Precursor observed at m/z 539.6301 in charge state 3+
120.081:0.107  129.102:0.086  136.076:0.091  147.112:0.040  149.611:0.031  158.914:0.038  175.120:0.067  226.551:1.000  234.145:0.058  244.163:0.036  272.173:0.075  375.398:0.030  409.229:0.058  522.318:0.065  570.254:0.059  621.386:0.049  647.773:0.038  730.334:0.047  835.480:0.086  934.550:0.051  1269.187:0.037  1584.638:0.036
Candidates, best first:
- TPGADQIVDVVIHPR 0.99
Chemical formula: C71H117N21O22
Intensity explained: 23%
Source protein: Lethal giant larvae (Lgl)-like C-terminal domain-containing protein (FOMPIDRAFT_1028166, S8EFK2)
Position in protein: 28-42
Stretches of unproven order: T1-Q6, D9-V10
Identified fragments: y_1 at 175.120 | y_2 at 272.173 | y_3 at 409.229 | y_4 at 522.318 | b_6 at 570.254 | y_5 at 621.386 | y_7 at 835.480 | y_8 at 934.550

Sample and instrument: Derived from Fomitopsis pinicola. Digestion: trypsin. Spectra were acquired on Orbitrap Exploris 480.